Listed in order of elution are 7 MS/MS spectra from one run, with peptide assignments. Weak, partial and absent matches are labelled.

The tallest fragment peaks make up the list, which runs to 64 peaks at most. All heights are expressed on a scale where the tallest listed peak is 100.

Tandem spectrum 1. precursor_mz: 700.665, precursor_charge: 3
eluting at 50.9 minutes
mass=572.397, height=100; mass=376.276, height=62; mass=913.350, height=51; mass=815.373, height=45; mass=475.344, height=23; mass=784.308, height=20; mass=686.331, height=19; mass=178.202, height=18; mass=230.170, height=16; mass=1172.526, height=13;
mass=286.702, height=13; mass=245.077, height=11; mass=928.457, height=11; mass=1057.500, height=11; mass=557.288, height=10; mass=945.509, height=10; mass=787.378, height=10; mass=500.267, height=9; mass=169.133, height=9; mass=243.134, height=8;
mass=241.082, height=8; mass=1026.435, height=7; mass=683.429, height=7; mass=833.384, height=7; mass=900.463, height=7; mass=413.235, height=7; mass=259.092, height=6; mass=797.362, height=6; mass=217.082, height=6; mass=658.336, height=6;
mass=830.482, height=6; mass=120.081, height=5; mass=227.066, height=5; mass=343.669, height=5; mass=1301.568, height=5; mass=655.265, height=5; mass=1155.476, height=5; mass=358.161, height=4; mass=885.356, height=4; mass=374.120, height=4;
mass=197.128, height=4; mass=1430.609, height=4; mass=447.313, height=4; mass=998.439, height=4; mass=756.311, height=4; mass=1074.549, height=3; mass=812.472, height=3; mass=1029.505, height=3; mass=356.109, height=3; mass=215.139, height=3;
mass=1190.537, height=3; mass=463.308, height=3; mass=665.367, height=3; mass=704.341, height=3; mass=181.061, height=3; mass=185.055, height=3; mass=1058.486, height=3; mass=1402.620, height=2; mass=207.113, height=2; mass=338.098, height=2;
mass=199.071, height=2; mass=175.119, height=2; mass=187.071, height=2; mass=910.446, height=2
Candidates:
* (tmt)-GGS(ph)SGEELEDEEPVK(tmt) [85%]
* (tmt)-GGSS(ph)GEELEDEEPVK(tmt) [15%]
The fragments leave the site open.
Mods: a TMT 6/10/11-plex tag on the N-terminus, phosphorylation on S3 and a TMT 6/10/11-plex tag on K15
Protein: Hepatoma-derived growth factor-related protein 2 (Hdgfl2, Q3UMU9)
Species: Mus musculus
Marked peaks, taking the likeliest candidate: 376.276: y1, 475.344: y2, 572.397: y3, 286.702: y3^2+, 830.482: y5, 945.509: y6, 1074.549: y7, 655.265: b5, 784.308: b6, 913.350: b7, 1026.435: b8, 1155.476: b9, 683.429: y4-H2O, 812.472: y5-H2O, 413.235: b3-H3PO4, 500.267: b4-H3PO4, 557.288: b5-H3PO4, 686.331: b6-H3PO4, 815.373: b7-H3PO4, 928.457: b8-H3PO4, 1057.500: b9-H3PO4, 1172.526: b10-H3PO4, 1301.568: b11-H3PO4, 1430.609: b12-H3PO4, 756.311: a6, 885.356: a7, 998.439: a8, 169.133: int(PV-CO), 187.071: int(GE), 197.128: int(PV), 215.139: int(EL-CO), 217.082: int(ED-CO), 227.066: int(ED-H2O), 241.082: int(EE-H2O), 243.134: int(EL), 245.077: int(ED), 259.092: int(EE), 356.109: int(EDE-H2O), 358.161: int(LED), 374.120: int(EDE), 230.170: whole tag

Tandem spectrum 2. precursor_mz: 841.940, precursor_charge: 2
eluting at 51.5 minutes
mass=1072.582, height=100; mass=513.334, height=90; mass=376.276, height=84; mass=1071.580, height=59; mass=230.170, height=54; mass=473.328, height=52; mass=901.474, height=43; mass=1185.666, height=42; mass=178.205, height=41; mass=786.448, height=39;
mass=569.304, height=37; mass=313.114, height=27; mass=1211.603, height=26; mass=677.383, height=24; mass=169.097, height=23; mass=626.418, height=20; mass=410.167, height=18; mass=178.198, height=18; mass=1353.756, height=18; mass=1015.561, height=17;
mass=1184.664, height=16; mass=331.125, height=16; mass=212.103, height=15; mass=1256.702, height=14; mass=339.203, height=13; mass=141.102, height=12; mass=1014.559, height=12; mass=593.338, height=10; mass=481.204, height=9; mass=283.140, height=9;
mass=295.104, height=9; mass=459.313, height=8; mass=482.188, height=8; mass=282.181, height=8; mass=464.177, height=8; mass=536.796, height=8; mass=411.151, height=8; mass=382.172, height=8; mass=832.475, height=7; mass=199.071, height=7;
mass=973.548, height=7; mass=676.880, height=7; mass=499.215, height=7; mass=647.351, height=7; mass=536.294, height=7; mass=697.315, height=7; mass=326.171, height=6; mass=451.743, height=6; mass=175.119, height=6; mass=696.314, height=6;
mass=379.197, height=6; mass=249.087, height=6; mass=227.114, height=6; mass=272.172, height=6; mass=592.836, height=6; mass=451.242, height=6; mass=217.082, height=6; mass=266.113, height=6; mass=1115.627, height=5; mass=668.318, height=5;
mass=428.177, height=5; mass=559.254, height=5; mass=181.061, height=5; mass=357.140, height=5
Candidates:
* ESNPALGIDC(cam)LHK(tmt) [99%]
Mods: carbamidomethylation on C10 and a TMT 6/10/11-plex tag on K13
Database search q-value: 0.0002
Protein: T-complex protein 1 subunit epsilon (Cct5, P80316)
Species: Mus musculus
Marked peaks: 376.276: y1, 513.334: y2, 626.418: y3, 786.448: y4, 901.474: y5, 1014.559: y6, 1071.580: y7, 536.294: y7^2+, 1184.664: y8, 592.836: y8^2+, 676.880: y10^2+, 217.082: b2, 331.125: b3, 428.177: b4, 499.215: b5, 199.071: b2-H2O, 313.114: b3-H2O, 410.167: b4-H2O, 411.151: b4-NH3, 481.204: b5-H2O, 482.188: b5-NH3, 141.102: int(PA-CO), 169.097: int(PA), 212.103: int(NP), 282.181: int(PAL), 283.140: int(NPA), 339.203: int(PALG), 230.170: whole tag, 536.796: y7^2+ M+1

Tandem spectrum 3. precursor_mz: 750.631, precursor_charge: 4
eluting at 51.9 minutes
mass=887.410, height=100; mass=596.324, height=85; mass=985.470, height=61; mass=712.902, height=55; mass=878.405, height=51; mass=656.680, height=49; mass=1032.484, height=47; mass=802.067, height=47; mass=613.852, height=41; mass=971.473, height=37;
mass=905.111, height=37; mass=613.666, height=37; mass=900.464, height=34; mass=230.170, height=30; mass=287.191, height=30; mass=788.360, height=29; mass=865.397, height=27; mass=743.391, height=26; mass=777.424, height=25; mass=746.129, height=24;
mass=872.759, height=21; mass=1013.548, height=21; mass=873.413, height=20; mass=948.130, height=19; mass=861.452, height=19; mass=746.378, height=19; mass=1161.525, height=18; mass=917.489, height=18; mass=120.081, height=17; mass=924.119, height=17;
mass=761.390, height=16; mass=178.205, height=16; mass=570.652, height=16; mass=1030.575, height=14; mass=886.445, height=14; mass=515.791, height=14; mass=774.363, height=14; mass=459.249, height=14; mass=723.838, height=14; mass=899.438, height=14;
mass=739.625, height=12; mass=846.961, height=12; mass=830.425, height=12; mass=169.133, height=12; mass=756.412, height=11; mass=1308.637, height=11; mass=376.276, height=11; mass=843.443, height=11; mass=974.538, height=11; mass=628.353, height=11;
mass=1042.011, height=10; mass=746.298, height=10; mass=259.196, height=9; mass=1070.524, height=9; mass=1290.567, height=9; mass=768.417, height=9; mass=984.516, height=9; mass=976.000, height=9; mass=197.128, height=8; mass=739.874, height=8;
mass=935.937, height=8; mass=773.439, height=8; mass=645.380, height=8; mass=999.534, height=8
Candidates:
* (tmt)-GPPDFSSDEEREPTPVLGSGASVGR(me)GR [75%]
* (tmt)-GPPDFSSDEEREPTPVLGSGASVGRGR(me) [5%]
The fragments leave the site open.
Protein: Lamina-associated polypeptide 2, isoforms alpha/zeta (Tmpo, Q61033)
Species: Mus musculus
Marked peaks, taking the likeliest candidate: 645.380: y6, 773.439: y8, 917.489: y10, 459.249: y10^2+, 1030.575: y11, 515.791: y11^2+, 613.852: y13^2+, 712.902: y15^2+, 777.424: y16^2+, 570.652: y17^3+, 613.666: y18^3+, 984.516: y19^2+, 656.680: y19^3+, 802.067: y23^3+, 1308.637: y25^2+, 872.759: y25^3+, 905.111: y26^3+, 287.191: b1, 596.324: b4, 743.391: b5, 830.425: b6, 1032.484: b8, 1161.525: b9, 1290.567: b10, 723.838: b11^2+, 788.360: b12^2+, 887.410: b14^2+, 935.937: b15^2+, 985.470: b16^2+, 1042.011: b17^2+, 1070.524: b18^2+, 628.353: y6-NH3, 756.412: y8-NH3, 843.443: y9-NH3, 900.464: y10-NH3, 1013.548: y11-NH3, 768.417: y16-H2O^2+, 846.961: y17-NH3^2+, 976.000: y19-NH3^2+, 899.438: b7-H2O, 878.405: b14-H2O^2+, 259.196: a1, 746.129: precursor-H2O^4+, 746.378: precursor-NH3^4+, 169.133: int(PV-CO), 197.128: int(PV), 120.081: imm F, 230.170: whole tag

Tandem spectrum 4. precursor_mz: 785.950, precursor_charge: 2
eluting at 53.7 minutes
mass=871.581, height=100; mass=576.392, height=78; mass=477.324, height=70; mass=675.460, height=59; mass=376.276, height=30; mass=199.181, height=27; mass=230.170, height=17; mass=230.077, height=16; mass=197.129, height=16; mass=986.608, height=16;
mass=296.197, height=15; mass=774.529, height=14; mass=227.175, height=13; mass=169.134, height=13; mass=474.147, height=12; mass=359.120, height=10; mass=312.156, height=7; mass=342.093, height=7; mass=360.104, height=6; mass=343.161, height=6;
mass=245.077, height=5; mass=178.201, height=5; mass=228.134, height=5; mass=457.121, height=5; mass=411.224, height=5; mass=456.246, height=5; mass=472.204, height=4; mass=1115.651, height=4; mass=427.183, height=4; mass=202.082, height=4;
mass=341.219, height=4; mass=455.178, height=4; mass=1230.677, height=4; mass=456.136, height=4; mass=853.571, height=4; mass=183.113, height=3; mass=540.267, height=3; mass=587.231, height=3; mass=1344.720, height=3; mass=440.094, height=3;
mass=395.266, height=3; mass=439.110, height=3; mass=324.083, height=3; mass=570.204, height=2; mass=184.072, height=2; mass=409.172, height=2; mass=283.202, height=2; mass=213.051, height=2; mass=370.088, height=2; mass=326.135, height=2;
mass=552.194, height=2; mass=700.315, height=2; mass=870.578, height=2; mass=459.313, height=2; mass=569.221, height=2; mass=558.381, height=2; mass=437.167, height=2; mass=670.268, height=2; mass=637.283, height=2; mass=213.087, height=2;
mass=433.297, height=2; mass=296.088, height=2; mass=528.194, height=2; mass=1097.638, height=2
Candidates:
* LLNDEDPVVVTK(tmt) [99%]
Mods: a TMT 6/10/11-plex tag on K12
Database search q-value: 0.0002
Protein: Junction plakoglobin (Jup, Q02257)
Species: Mus musculus
Marked peaks: 376.276: y1, 477.324: y2, 576.392: y3, 675.460: y4, 774.529: y5, 871.581: y6, 986.608: y7, 1115.651: y8, 1230.677: y9, 1344.720: y10, 227.175: b2, 341.219: b3, 456.246: b4, 700.315: b6, 459.313: y2-H2O, 558.381: y3-H2O, 853.571: y6-H2O, 1097.638: y8-H2O, 199.181: a2, 169.134: int(PV-CO), 197.129: int(PV), 202.082: int(ND-CO), 213.087: int(DP), 228.134: int(LN), 230.077: int(ND), 245.077: int(DE), 296.197: int(PVV), 312.156: int(DPV), 342.093: int(DED-H2O), 343.161: int(LND), 359.120: int(NDE), 360.104: int(DED), 395.266: int(PVVV), 411.224: int(DPVV), 472.204: int(LNDE), 474.147: int(NDED), 230.170: whole tag

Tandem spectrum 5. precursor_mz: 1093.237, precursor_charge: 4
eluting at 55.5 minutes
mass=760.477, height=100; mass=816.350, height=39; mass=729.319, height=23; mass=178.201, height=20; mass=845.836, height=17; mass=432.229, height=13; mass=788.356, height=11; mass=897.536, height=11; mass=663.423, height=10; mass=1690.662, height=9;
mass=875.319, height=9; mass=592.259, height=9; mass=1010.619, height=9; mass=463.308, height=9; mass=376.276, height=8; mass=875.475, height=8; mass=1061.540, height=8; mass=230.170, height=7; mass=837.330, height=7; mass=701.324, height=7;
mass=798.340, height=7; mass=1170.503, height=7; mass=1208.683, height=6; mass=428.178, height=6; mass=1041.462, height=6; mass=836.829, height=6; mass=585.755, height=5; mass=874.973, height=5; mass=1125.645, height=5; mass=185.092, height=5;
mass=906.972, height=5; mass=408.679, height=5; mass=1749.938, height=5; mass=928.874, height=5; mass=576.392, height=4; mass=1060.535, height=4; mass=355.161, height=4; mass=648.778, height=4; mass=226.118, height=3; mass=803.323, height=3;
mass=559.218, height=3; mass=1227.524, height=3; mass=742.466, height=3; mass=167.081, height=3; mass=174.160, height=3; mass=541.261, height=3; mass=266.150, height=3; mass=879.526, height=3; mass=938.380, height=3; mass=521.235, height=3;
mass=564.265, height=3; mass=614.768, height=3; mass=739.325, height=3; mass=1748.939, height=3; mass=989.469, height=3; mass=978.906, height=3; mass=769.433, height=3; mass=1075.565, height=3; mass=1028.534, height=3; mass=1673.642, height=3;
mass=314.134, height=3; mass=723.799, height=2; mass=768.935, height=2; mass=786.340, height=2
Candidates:
* (tmt)-SDC(cam)HSPQEGSC(cam)TDPSVC(cam)N(deam)GSYPDTNIM(ox)DLHPSLSK(tmt) isolated at M+2 [90%]
Mods: a TMT 6/10/11-plex tag on the N-terminus, carbamidomethylation on C3, carbamidomethylation on C11, carbamidomethylation on C17, deamidation on N18, oxidation on M27 and a TMT 6/10/11-plex tag on K35
Protein: Molybdenum cofactor sulfurase (Mocos, Q14CH1)
Species: Mus musculus
Marked peaks: 376.276: y1, 463.308: y2, 576.392: y3, 663.423: y4, 760.477: y5, 897.536: y6, 1010.619: y7, 1125.645: y8, 906.972: y14^2+, 1060.535: y17^2+, 432.229: b2, 592.259: b3, 729.319: b4, 816.350: b5, 408.679: b5^2+, 1041.462: b7, 521.235: b7^2+, 1170.503: b8, 585.755: b8^2+, 1227.524: b9, 1690.662: b13, 845.836: b13^2+, 742.466: y5-H2O, 879.526: y6-H2O, 1208.683: y9-CH4SO, 1748.939: y14-CH4SO, 874.973: y14-CH4SO^2+, 1028.534: y17-CH4SO^2+, 798.340: b5-H2O, 648.778: b10-H2O^2+, 1673.642: b13-NH3, 836.829: b13-H2O^2+, 837.330: b13-NH3^2+, 928.874: b15-H2O^2+, 978.906: b16-NH3^2+, 564.265: a3, 701.324: a4, 788.356: a5, 167.081: int(SP-H2O), 185.092: int(SP), 226.118: int(PQ), 314.134: int(TDP), 355.161: int(PQE), 428.178: int(PDTN), 541.261: int(PDTNI), 559.218: int(PSVC(cam)N(deam)), 230.170: whole tag, 875.475: y14-CH4SO^2+ M+1, 1749.938: y14-CH4SO M+1

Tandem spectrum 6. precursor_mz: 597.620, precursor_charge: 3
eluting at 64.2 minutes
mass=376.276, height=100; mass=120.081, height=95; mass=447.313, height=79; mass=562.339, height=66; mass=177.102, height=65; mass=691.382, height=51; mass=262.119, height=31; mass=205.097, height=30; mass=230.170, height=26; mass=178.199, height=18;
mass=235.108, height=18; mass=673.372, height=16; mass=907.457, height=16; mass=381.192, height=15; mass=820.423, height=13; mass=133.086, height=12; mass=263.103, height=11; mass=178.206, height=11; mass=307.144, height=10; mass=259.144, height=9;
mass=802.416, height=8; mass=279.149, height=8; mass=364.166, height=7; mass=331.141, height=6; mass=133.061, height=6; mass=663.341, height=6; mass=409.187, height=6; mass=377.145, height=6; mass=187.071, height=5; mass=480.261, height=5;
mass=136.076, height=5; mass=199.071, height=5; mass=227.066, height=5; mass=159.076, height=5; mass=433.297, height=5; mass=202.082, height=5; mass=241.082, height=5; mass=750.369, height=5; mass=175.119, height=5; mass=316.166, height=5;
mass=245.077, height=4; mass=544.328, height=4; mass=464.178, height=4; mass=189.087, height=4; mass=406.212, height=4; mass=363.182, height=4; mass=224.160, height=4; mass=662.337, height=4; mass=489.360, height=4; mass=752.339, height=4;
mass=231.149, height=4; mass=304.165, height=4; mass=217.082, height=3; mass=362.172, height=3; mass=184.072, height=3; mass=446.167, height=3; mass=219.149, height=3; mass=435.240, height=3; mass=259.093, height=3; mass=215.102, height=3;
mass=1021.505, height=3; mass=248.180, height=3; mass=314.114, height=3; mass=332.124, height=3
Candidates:
* GFGFVDFNSEEDAK(tmt) [99%]
Mods: a TMT 6/10/11-plex tag on K14
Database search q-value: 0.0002
Protein: Nucleolin (Ncl, P09405)
Species: Mus musculus
Marked peaks: 376.276: y1, 447.313: y2, 224.160: y2^2+, 562.339: y3, 691.382: y4, 820.423: y5, 907.457: y6, 1021.505: y7, 205.097: b2, 262.119: b3, 409.187: b4, 544.328: y3-H2O, 673.372: y4-H2O, 802.416: y5-H2O, 752.339: b7-H2O, 177.102: a2, 381.192: a4, 159.076: int(DA-CO), 184.072: int(NS-H2O), 187.071: int(DA), 189.087: int(SE-CO), 199.071: int(SE-H2O), 202.082: int(NS), 215.102: int(VD), 217.082: int(SE), 227.066: int(ED-H2O), 235.108: int(DF-CO), 241.082: int(EE-H2O), 245.077: int(ED), 259.093: int(EE), 263.103: int(DF), 304.165: int(GFV), 362.172: int(FVD), 377.145: int(DFN), 464.178: int(DFNS), 120.081: imm F, 230.170: whole tag

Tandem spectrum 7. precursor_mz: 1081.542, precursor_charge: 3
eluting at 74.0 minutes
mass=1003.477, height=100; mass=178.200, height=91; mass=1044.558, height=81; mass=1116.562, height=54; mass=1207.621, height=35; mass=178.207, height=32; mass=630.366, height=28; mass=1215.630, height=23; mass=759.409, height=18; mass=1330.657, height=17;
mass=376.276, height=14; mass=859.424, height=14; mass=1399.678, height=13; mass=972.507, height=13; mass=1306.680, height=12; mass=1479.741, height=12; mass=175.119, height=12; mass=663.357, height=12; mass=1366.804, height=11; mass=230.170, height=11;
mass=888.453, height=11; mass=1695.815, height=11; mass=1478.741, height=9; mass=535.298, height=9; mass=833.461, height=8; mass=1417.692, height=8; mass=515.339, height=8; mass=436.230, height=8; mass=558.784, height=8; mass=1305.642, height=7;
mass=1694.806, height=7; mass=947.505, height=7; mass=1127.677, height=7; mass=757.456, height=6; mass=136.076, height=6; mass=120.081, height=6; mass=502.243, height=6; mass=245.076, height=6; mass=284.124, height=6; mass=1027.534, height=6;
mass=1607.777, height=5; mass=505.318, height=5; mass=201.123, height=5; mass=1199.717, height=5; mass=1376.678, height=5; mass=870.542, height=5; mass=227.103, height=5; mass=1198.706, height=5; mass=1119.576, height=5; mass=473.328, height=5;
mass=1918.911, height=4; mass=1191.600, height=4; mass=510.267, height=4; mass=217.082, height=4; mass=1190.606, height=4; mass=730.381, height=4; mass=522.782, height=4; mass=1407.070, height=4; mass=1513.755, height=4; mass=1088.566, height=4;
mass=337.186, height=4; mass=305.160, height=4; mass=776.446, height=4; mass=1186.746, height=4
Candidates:
* (tmt)-EELEELFADAPSLGAEAGDTDM(ox)SIEK(tmt) isolated at M+1 [90%]
Mods: a TMT 6/10/11-plex tag on the N-terminus, oxidation on M22 and a TMT 6/10/11-plex tag on K26
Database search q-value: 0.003
Protein: Spectrin beta chain, erythrocytic (Sptb, P15508)
Species: Mus musculus
Marked peaks: 376.276: y1, 505.318: y2, 730.381: b4, 859.424: b5, 972.507: b6, 1119.576: b7, 1190.606: b8, 1305.642: b9, 1376.678: b10, 1918.911: y17-H2O, 120.081: imm F, 230.170: whole tag, 1191.600: b8 M+1

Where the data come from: The sample was prepared from Mus musculus. Study of how liver-specific loss of the biotin ligase Hlcs, which removes all biotin-dependent carboxylation, changes the liver proteome. Livers of 24 h fasted Hlcs floxed mice injected with eGFP (control) or iCre virus were pooled in one TMT 10-plex set and fractionated into 24 fractions. Sample conditions: run type: fraction series; material: liver; genotype: Hlcs floxed; time: 24 h fasted; tmt mix: eGFP-injected control and iCre-injected Hlcs liver knockout; fraction: 19. enzyme=trypsin. Instrument and fragmentation method: Orbitrap Fusion Lumos, HCD.